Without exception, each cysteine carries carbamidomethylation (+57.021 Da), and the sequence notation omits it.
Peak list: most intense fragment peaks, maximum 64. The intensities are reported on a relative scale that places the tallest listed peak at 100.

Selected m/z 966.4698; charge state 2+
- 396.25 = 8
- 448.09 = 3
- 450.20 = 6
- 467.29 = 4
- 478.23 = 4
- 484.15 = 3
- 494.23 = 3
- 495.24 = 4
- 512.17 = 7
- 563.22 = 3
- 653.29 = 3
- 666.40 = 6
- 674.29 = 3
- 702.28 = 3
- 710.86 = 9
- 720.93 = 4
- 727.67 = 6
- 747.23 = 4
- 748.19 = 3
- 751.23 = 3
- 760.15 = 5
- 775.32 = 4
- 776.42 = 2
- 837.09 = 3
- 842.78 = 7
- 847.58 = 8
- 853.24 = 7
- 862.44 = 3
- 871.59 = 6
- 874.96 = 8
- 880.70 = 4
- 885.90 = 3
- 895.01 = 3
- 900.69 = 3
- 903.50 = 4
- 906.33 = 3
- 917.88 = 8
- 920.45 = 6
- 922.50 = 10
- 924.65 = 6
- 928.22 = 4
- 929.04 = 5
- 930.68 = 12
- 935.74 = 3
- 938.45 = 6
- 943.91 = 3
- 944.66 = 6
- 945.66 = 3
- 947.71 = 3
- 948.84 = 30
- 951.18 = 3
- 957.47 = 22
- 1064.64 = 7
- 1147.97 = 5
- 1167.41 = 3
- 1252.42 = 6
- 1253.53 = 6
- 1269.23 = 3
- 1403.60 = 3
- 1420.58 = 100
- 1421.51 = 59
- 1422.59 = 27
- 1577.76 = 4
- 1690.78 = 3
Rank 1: QLNGVPASTTTDLADGDTR [0.99]
Mods: none
Formula: C78H130N24O33
Precursor error: +0.9 ppm
Backbone bonds with an ion: 7 of 18
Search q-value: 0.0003
Protein match: Glycosyltransferase (KP509_28G018300, A0A8T2RBS7)
Protein's organism: Ceratopteris richardii
Observed mass: 1930.925 Da
Peak identities:
| m/z | ion |
|---|---|
| 396.25 | b4-NH3 |
| 448.09 | y4 |
| 484.15 | a5 |
| 494.23 | b5-H2O |
| 495.24 | b5-NH3 |
| 512.17 | b5 |
| 563.22 | y5 |
| 710.86 | y14^2 |
| 747.23 | y7 |
| 862.44 | y8 |
| 957.47 | precursor-H2O^2 |
| 1167.41 | b12-H2O |
| 1252.42 | y12 |
| 1403.60 | y14-NH3 |
| 1420.58 | y14 |
| 1421.51 | y14 13C |
| 1690.78 | y17 |

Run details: Biological source: Ceratopteris richardii. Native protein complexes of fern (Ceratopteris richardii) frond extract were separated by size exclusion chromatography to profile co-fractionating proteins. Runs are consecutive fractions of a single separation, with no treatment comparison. Sample conditions: run type: fraction series; material: frond extract; extract: native extract, size exclusion chromatography. Enzymatic digestion was performed using trypsin. The instrument was Orbitrap Fusion. Low-resolution MS/MS; allow 0.5 m/z on fragment masses.